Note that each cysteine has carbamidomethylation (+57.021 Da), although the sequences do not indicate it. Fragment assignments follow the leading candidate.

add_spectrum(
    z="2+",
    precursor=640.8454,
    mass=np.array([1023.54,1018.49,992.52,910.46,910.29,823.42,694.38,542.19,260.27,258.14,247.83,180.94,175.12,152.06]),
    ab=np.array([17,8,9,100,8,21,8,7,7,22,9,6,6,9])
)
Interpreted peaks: {"y1": 175.12, "b3": 258.14, "y6": 694.38, "y7": 823.42, "y8": 910.46, "y9": 1023.54}
Leading candidate: SGLLSEFVSVSR [0.90]
Chemical formula: C56H93N15O19; Matched intensity: 74%; Cleavages seen: 5 of 11; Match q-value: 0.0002; From protein: DNA-directed RNA polymerase subunit beta (rpc-2, Q27492); Position in protein: 578-589; Order not fixed by the main ion series: S1-L3, F7-S11

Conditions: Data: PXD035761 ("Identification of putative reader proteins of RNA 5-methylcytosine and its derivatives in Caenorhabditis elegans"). Species: Caenorhabditis elegans. Sample conditions: material: whole worm lysate, RNA bait pulldown; time: gravid adult; medium: NGM plates with E. coli HB101. Protein digestion was performed with trypsin. Instrument: Q Exactive. Fragments with a clear isotope pattern were recalculated as singly charged ions.